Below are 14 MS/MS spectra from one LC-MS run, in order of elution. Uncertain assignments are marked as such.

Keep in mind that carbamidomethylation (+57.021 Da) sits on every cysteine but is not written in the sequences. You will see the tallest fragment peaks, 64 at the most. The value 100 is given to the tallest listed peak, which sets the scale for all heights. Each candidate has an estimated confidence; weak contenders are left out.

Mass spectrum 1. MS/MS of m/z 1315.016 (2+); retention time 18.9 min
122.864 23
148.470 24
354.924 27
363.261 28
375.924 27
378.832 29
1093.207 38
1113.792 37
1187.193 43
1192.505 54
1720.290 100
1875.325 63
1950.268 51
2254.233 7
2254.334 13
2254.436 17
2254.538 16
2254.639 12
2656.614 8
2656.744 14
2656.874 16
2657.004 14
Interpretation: not identified

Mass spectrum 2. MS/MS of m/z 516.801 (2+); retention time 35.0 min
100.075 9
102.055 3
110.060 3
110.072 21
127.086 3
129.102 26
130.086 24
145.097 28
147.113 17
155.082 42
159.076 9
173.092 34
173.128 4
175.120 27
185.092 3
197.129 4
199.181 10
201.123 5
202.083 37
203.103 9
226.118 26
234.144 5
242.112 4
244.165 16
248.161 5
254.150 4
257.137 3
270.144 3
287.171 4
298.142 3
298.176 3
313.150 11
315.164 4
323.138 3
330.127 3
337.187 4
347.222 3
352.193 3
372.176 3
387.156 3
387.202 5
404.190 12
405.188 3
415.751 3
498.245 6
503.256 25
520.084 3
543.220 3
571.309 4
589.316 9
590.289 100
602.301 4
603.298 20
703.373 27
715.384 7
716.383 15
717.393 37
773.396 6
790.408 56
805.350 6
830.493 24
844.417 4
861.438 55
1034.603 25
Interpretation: TTLKEEALK (more likely than not)
Fragment matches:
100.075 9 ?
102.055 3 imm. E
110.060 3 ?
110.072 21 ?
127.086 3 ?
129.102 26 y1-H2O
130.086 24 y1-NH3
145.097 28 ?
147.113 17 y1
155.082 42 ?
159.076 9 ?
173.092 34 ?
173.128 4 ?
175.120 27 ?
185.092 3 b2-H2O
197.129 4 ?
199.181 10 ?
201.123 5 ?
202.083 37 ?
203.103 9 b2
226.118 26 ?
234.144 5 ?
242.112 4 ?
244.165 16 ?
248.161 5 ?
254.150 4 ?
257.137 3 ?
270.144 3 ?
287.171 4 b5++
298.142 3 ?
298.176 3 b3-H2O
313.150 11 ?
315.164 4 ?
323.138 3 ?
330.127 3 ?
337.187 4 ?
347.222 3 ?
352.193 3 ?
372.176 3 ?
387.156 3 ?
387.202 5 b7++
404.190 12 ?
405.188 3 ?
415.751 3 y7++
498.245 6 ?
503.256 25 ?
520.084 3 ?
543.220 3 ?
571.309 4 y5-H2O
589.316 9 y5
590.289 100 ?
602.301 4 ?
603.298 20 ?
703.373 27 ?
715.384 7 ?
716.383 15 ?
717.393 37 ?
773.396 6 b7
790.408 56 ?
805.350 6 ?
830.493 24 y7
844.417 4 ?
861.438 55 ?
1034.603 25 ?
Probable co-eluting peptide: ATASLSVNDR [z=2] - b2 173.092, y1 175.120, y3 404.190, y4 503.256, y5 590.289, y6 703.373, y8 861.438

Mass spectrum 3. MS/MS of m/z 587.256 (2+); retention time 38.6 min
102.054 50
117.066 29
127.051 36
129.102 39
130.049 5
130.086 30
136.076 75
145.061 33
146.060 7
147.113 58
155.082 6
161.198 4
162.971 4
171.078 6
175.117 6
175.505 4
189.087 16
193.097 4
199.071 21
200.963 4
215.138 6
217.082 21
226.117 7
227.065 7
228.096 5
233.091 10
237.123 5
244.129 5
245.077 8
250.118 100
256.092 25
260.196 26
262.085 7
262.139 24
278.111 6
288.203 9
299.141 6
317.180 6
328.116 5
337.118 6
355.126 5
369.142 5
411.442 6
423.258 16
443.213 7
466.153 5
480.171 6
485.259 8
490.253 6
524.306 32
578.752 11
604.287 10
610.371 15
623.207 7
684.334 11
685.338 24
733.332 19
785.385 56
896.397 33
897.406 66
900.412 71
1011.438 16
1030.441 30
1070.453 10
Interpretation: GSEDTCTYLK (almost certain)
Monoisotopic mass: 1172.5020 Da
Bonds covered: 8 of 9
Fragment matches:
102.054 50 imm. E
117.066 29 a2
127.051 36 b2-H2O
129.102 39 y1-H2O
130.049 5 ?
130.086 30 y1-NH3
136.076 75 imm. Y
145.061 33 b2
146.060 7 ?
147.113 58 y1
155.082 6 ?
161.198 4 ?
162.971 4 ?
171.078 6 ?
175.117 6 ?
175.505 4 ?
189.087 16 SE-CO internal
193.097 4 ?
199.071 21 SE-H2O internal
200.963 4 ?
215.138 6 ?
217.082 21 SE internal
226.117 7 ?
227.065 7 ED-H2O internal
228.096 5 ?
233.091 10 ?
237.123 5 ?
244.129 5 ?
245.077 8 ED internal
250.118 100 ?
256.092 25 b3-H2O
260.196 26 y2
262.085 7 TC internal
262.139 24 ?
278.111 6 ?
288.203 9 ?
299.141 6 ?
317.180 6 ?
328.116 5 ?
337.118 6 ?
355.126 5 ?
369.142 5 ?
411.442 6 ?
423.258 16 y3
443.213 7 ?
466.153 5 ?
480.171 6 ?
485.259 8 ?
490.253 6 ?
524.306 32 y4
578.752 11 ?
604.287 10 ?
610.371 15 ?
623.207 7 ?
684.334 11 y5
685.338 24 ?
733.332 19 ?
785.385 56 y6
896.397 33 ?
897.406 66 ?
900.412 71 y7
1011.438 16 y8-H2O
1030.441 30 ?
1070.453 10 ?

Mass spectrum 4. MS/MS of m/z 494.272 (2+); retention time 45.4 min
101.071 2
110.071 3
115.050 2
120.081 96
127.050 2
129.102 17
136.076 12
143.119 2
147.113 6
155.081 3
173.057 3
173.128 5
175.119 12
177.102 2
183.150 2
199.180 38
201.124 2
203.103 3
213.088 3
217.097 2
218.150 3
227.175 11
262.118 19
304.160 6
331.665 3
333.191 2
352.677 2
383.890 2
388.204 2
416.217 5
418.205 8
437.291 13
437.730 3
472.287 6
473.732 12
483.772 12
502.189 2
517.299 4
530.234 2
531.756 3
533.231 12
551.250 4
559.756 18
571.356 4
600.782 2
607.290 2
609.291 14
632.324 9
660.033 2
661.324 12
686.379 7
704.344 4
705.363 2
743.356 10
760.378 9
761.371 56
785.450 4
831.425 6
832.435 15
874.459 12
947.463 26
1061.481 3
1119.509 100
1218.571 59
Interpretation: unidentified
Seems to contain ions of: GGFVGDDGLKDNER [z=3] - b2 115.050, y1 175.119, b3 262.118, y2 304.160, y3 418.205, y4 533.231, y5 661.324, y9 1061.481

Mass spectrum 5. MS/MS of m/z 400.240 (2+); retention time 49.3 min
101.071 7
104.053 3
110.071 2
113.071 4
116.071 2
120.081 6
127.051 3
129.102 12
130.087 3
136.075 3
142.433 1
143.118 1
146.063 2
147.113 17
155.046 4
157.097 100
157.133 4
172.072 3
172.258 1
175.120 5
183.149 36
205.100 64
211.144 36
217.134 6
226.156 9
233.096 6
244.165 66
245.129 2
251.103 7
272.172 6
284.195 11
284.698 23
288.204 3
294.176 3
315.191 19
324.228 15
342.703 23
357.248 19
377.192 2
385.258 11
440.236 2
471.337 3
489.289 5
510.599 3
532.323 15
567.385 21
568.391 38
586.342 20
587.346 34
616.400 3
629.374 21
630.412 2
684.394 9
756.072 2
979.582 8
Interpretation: TMPILPK (about even)
Fragment matches:
101.071 7 ?
104.053 3 imm. M
110.071 2 ?
113.071 4 ?
116.071 2 ?
120.081 6 ?
127.051 3 ?
129.102 12 y1-H2O
130.087 3 y1-NH3
136.075 3 ?
142.433 1 ?
143.118 1 ?
146.063 2 ?
147.113 17 y1
155.046 4 ?
157.097 100 ?
157.133 4 ?
172.072 3 ?
172.258 1 ?
175.120 5 ?
183.149 36 ?
205.100 64 a2
211.144 36 ?
217.134 6 ?
226.156 9 y2-H2O
233.096 6 b2
244.165 66 y2
245.129 2 ?
251.103 7 ?
272.172 6 ?
284.195 11 y5++
284.698 23 ?
288.204 3 ?
294.176 3 ?
315.191 19 ?
324.228 15 PIL internal
342.703 23 ?
357.248 19 y3
377.192 2 ?
385.258 11 ?
440.236 2 ?
471.337 3 ?
489.289 5 ?
510.599 3 ?
532.323 15 ?
567.385 21 y5
568.391 38 ?
586.342 20 ?
587.346 34 ?
616.400 3 ?
629.374 21 ?
630.412 2 ?
684.394 9 ?
756.072 2 ?
979.582 8 ?

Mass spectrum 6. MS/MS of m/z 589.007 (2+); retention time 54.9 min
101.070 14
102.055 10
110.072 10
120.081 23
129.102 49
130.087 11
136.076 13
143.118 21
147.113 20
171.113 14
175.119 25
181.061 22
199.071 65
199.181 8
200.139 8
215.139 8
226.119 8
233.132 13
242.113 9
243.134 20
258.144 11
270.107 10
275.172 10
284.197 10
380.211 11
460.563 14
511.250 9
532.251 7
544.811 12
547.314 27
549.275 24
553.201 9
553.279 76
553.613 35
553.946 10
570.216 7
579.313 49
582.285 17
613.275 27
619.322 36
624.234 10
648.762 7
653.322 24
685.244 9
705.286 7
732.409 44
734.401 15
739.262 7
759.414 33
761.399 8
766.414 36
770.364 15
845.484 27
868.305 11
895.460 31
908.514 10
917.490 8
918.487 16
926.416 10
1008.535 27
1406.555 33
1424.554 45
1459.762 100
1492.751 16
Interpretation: unassigned

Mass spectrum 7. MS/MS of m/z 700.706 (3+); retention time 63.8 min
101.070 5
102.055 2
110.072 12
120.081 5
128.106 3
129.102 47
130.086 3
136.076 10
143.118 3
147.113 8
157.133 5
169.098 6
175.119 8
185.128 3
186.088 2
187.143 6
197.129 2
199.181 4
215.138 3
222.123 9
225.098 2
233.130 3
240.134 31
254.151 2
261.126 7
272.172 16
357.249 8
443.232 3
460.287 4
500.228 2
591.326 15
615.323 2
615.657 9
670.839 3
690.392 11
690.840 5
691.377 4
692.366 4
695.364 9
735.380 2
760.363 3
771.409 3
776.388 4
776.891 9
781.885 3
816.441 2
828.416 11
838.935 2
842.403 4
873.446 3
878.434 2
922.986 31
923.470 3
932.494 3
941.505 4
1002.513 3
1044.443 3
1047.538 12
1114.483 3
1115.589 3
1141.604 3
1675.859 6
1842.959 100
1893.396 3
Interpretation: EKPALEEQKDELVMTIAR (highly likely)
Monoisotopic mass: 2099.0933 Da
Bonds covered: 7 of 17
Fragment matches:
101.070 5 imm. Q
102.055 2 a1
110.072 12 ?
120.081 5 ?
128.106 3 ?
129.102 47 ?
130.086 3 ?
136.076 10 ?
143.118 3 ?
147.113 8 ?
157.133 5 ?
169.098 6 b3-H2O++
175.119 8 y1
185.128 3 ?
186.088 2 ?
187.143 6 ?
197.129 2 ?
199.181 4 ?
215.138 3 ?
222.123 9 ?
225.098 2 ?
233.130 3 ?
240.134 31 b2-H2O
254.151 2 ?
261.126 7 ?
272.172 16 ?
357.249 8 ?
443.232 3 ?
460.287 4 y4
500.228 2 ?
591.326 15 y5
615.323 2 ?
615.657 9 ?
670.839 3 ?
690.392 11 y6
690.840 5 ?
691.377 4 ?
692.366 4 ?
695.364 9 ?
735.380 2 ?
760.363 3 ?
771.409 3 ?
776.388 4 ?
776.891 9 ?
781.885 3 ?
816.441 2 ?
828.416 11 ?
838.935 2 ?
842.403 4 ?
873.446 3 y15++
878.434 2 ?
922.986 31 ?
923.470 3 ?
932.494 3 ?
941.505 4 ?
1002.513 3 ?
1044.443 3 ?
1047.538 12 y9
1114.483 3 ?
1115.589 3 ?
1141.604 3 ?
1675.859 6 ?
1842.959 100 y16
1893.396 3 ?

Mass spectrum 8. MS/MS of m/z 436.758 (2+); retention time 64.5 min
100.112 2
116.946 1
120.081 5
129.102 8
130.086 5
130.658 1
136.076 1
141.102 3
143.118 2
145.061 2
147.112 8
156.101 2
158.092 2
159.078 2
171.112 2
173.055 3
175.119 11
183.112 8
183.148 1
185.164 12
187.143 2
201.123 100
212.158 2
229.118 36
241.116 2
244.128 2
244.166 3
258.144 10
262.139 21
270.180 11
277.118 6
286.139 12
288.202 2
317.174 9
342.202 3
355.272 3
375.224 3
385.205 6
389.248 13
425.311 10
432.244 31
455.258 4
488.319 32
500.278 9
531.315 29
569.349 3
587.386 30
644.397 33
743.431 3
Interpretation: DLLVGLDK (highly likely)
Monoisotopic mass: 871.5015 Da
Bonds covered: 6 of 7
Source protein: GH27858p (Dmel\CG3345, Q9VPM3)
Fragment matches:
100.112 2 ?
116.946 1 ?
120.081 5 ?
129.102 8 y1-H2O
130.086 5 y1-NH3
130.658 1 ?
136.076 1 ?
141.102 3 ?
143.118 2 GL-CO internal
145.061 2 ?
147.112 8 y1
156.101 2 ?
158.092 2 ?
159.078 2 ?
171.112 2 GL internal
173.055 3 ?
175.119 11 ?
183.112 8 ?
183.148 1 ?
185.164 12 ?
187.143 2 ?
201.123 100 a2
212.158 2 ?
229.118 36 b2
241.116 2 ?
244.128 2 y2-H2O
244.166 3 ?
258.144 10 ?
262.139 21 y2
270.180 11 LVG internal
277.118 6 ?
286.139 12 GLD internal
288.202 2 ?
317.174 9 ?
342.202 3 b3
355.272 3 ?
375.224 3 y3
385.205 6 VGLD internal
389.248 13 ?
425.311 10 ?
432.244 31 y4
455.258 4 ?
488.319 32 ?
500.278 9 ?
531.315 29 y5
569.349 3 ?
587.386 30 ?
644.397 33 y6
743.431 3 ?

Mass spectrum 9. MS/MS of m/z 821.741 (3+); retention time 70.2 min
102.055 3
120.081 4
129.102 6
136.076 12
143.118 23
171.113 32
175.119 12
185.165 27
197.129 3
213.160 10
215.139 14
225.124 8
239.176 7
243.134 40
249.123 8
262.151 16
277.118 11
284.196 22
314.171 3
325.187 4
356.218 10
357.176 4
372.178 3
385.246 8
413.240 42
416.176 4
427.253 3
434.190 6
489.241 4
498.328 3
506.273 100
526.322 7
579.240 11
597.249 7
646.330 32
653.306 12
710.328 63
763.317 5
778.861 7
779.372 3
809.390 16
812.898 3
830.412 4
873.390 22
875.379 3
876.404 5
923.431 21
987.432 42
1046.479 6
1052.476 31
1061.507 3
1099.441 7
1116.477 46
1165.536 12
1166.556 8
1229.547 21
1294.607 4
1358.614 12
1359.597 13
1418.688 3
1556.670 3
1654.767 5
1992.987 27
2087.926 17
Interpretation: no reliable match
Seems to contain ions of: AVIELENYGM[+15.9949]PFSR [z=2] - b2 171.113, y1 175.119, y2 262.151, b3 284.196, b4 413.240, y4 506.273, b5 526.322, y5 653.306, y6 710.328, y7 873.390, y8 987.432, y9 1116.477

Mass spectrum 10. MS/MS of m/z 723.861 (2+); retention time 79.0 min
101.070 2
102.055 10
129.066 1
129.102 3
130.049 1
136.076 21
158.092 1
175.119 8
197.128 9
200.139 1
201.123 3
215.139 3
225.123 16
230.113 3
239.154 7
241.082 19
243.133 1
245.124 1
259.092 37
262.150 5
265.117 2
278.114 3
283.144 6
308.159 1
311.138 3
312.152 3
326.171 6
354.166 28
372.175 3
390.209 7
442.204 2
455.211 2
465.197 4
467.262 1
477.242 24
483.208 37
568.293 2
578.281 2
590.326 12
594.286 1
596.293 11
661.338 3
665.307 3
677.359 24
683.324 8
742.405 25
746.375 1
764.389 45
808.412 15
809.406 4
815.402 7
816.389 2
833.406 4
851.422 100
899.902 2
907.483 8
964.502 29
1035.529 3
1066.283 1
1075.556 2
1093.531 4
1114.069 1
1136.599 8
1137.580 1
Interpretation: YFTQVFCNVLR (more likely than not)
Fragment matches:
101.070 2 imm. Q
102.055 10 ?
129.066 1 ?
129.102 3 ?
130.049 1 ?
136.076 21 imm. Y
158.092 1 y1-NH3
175.119 8 y1
197.128 9 ?
200.139 1 ?
201.123 3 ?
215.139 3 ?
225.123 16 ?
230.113 3 ?
239.154 7 ?
241.082 19 ?
243.133 1 ?
245.124 1 ?
259.092 37 ?
262.150 5 ?
265.117 2 ?
278.114 3 ?
283.144 6 a2
308.159 1 ?
311.138 3 b2
312.152 3 ?
326.171 6 ?
354.166 28 ?
372.175 3 ?
390.209 7 ?
442.204 2 ?
455.211 2 ?
465.197 4 ?
467.262 1 ?
477.242 24 ?
483.208 37 ?
568.293 2 ?
578.281 2 ?
590.326 12 ?
594.286 1 ?
596.293 11 ?
661.338 3 y5
665.307 3 ?
677.359 24 ?
683.324 8 ?
742.405 25 ?
746.375 1 ?
764.389 45 ?
808.412 15 y6
809.406 4 ?
815.402 7 ?
816.389 2 ?
833.406 4 ?
851.422 100 ?
899.902 2 ?
907.483 8 y7
964.502 29 ?
1035.529 3 y8
1066.283 1 ?
1075.556 2 ?
1093.531 4 ?
1114.069 1 ?
1136.599 8 y9
1137.580 1 ?

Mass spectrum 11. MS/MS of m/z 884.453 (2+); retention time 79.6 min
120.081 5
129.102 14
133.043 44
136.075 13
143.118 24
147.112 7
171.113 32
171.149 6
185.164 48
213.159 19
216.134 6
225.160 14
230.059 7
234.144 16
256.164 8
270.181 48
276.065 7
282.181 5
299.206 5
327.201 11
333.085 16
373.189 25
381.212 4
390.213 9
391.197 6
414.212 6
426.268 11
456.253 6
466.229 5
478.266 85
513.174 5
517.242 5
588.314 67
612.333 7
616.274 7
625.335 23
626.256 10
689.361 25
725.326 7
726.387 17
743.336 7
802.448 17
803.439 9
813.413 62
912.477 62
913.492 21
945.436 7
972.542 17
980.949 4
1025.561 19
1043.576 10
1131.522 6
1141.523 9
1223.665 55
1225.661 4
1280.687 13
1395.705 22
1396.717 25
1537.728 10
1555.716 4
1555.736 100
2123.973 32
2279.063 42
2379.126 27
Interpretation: unidentified
Seems to contain ions of: GLVVGVYADEEDKNDAGILTPTGWK [z=3] - y1 147.112, b2 171.113, b3 270.181, y3 390.213, b5 426.268, y5 588.314, y6 689.361, y7 802.448

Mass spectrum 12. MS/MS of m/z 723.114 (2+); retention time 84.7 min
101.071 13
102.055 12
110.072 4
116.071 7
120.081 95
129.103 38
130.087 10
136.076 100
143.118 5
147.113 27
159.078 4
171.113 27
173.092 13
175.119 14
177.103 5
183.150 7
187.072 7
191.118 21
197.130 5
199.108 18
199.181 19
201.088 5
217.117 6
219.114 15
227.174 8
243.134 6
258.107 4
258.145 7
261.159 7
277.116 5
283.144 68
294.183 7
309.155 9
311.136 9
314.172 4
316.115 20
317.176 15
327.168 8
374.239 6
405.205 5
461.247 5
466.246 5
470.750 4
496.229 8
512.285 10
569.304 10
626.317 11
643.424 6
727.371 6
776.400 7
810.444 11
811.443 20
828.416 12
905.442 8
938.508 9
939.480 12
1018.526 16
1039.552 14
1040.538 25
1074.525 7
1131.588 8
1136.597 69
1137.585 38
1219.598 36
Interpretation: not identified

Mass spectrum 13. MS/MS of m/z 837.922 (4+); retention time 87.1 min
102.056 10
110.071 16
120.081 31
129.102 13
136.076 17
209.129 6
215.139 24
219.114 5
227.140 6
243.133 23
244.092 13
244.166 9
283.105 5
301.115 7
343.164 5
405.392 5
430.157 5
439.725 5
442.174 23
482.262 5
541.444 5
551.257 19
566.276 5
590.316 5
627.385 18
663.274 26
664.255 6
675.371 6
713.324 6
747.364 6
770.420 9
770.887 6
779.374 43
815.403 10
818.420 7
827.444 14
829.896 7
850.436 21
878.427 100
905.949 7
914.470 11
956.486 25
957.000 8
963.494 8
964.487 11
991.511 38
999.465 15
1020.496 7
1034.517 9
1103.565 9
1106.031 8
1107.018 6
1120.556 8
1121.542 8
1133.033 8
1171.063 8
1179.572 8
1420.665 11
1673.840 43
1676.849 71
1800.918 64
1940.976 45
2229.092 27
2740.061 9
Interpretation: unidentified

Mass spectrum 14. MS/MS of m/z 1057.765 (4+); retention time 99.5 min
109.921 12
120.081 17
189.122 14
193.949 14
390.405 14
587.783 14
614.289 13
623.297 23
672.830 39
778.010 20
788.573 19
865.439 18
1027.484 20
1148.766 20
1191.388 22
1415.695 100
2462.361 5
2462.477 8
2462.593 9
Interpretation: no reliable match

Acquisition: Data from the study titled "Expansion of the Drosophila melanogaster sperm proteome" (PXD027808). This one is from Drosophila melanogaster. Sperm in LDS buffer with reducing agent, 1D SDS-PAGE, in-gel trypsin digestion; nano C18 EASY-spray column, 120 min acetonitrile gradient; Q Exactive, data-dependent Top 20 MS/MS. Sample conditions: strain: w1118; material: sperm from seminal vesicles; time: 7 days old; medium: cornmeal medium. Enzymatic digestion was performed using trypsin. MS/MS acquired on Q Exactive.